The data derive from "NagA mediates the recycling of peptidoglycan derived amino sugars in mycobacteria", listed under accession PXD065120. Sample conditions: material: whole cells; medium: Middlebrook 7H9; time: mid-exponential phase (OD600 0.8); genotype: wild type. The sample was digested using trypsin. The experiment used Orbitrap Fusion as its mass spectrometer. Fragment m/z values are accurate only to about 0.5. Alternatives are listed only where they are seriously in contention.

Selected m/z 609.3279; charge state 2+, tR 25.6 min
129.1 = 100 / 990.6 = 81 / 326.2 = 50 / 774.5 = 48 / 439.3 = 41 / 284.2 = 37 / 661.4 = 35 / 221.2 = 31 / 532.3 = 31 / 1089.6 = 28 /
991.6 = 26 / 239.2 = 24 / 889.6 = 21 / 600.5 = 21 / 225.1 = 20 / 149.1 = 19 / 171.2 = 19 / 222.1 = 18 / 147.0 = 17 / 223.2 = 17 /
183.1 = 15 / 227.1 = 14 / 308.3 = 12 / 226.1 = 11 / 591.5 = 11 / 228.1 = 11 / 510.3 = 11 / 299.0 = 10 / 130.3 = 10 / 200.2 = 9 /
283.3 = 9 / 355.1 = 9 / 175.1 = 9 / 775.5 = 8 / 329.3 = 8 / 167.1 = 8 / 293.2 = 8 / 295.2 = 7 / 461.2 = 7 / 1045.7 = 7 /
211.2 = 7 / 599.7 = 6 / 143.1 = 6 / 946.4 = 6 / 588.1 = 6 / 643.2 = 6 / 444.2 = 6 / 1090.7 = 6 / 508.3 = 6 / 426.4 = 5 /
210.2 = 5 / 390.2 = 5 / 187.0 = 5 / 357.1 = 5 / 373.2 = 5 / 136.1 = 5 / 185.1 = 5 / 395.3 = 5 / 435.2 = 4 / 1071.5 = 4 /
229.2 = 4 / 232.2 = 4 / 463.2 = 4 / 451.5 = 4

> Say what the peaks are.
{"175.1": "y1", "232.2": "y2", "390.2": "y4", "461.2": "y5", "532.3": "y6", "661.4": "y7", "774.5": "y8", "889.6": "y9", "990.6": "y10", "1089.6": "y11", "329.3": "b3", "373.2": "y4-17", "1071.5": "y11-18", "210.2": "b2-18", "211.2": "b2-17", "426.4": "b4-18", "200.2": "a2", "600.5": "p-18(2+)", "775.5": "y8 13C", "991.6": "y10 13C", "1090.7": "y11 13C"}

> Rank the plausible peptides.
KVTDLEAATGGR, 99%

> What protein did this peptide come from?
Trk system potassium uptake protein TrkA (MSMEG_2771, A0QW14), residues 161 to 172.